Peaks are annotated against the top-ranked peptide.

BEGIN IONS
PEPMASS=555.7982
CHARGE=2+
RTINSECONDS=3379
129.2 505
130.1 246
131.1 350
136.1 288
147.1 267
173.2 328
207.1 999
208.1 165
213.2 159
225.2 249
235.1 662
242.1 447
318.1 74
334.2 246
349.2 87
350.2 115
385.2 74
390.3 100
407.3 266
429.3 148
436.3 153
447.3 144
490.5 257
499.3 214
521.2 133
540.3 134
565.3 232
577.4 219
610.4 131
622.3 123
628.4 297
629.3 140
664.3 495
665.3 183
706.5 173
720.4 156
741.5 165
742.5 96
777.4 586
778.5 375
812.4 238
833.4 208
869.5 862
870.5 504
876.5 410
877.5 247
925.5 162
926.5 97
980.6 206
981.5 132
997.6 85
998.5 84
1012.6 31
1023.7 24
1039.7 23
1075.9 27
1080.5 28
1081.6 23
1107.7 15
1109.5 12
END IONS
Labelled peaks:
147.1  y1 +K
349.2  y3 +VC
436.3  y4 +S
565.3  y5 +E
664.3  y6 +V
777.4  y7 +L
876.5  y8 +V
1023.7  y9 +F
235.1  b2 +SF
334.2  b3 +V
447.3  b4 +L
129.2  y1-H2O
429.3  b4-H2O
207.1  a2
665.3  y6 13C
778.5  y7 13C
877.5  y8 13C
Candidates: {"SFVLVESVCK": "99%"}
Modifications: none
Chemical formula: C50H83N11O15S
Mass error: +2.5 ppm
Explained intensity: 42%
Bond coverage: 8 of 9
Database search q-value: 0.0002
Observed mass: 1109.582 Da

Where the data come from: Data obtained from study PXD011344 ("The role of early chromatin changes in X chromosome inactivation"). Source organism: Mus musculus. Sample conditions: strain: TX1072 female embryonic stem cell line or derived clone; material: embryonic stem cell nuclear extract; extract: anti-FLAG immunoprecipitation, on-bead digest. Digestion was done with trypsin. The instrument was Orbitrap Fusion, and the fragmentation method was HCD. Fragment tolerance: 0.5 m/z.